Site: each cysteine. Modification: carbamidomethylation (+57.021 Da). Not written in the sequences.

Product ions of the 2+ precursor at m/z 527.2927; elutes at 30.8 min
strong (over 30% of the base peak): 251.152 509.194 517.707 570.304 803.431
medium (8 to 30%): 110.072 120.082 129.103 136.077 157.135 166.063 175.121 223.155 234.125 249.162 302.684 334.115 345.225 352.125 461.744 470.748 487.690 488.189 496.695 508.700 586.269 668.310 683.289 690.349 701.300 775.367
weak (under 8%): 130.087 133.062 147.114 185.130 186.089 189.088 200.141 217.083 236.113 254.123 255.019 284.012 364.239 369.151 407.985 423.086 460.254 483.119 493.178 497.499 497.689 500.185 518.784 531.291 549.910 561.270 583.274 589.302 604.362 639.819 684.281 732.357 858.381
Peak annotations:
- y1 +R, 175.12
- y3 +GI, 345.23
- y4 +N(deam), 460.25
- y5 +E, 589.30
- y6 +T, 690.35
- y7 +L, 803.43
- y8++ +H, 470.75
- b2 +IH, 251.15
- b3 +L, 364.24
- y8-H2O++, 461.74
- a2, 223.16
- precursor-NH3++, 518.78
- immonium H, 110.07
Proposed peptides:
1) IHLTEN(deam)GIR (prob. 0.99)
Mods: deamidation on N6
Chemical formula: C45H76N14O15
Theoretical neutral mass: 1052.5615 Da
Error: +8.9 ppm
Cleavages seen: 7 of 8
Source protein: Leucine--tRNA ligase, cytoplasmic (LARS1, Q9P2J5)
Position in protein: 1156-1164
Measured neutral mass: 1052.571 Da
Stretches of unproven order: G7-I8

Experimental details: Derived from Homo sapiens. Cleavage enzyme: trypsin. The technique used to fragment the peptides was HCD.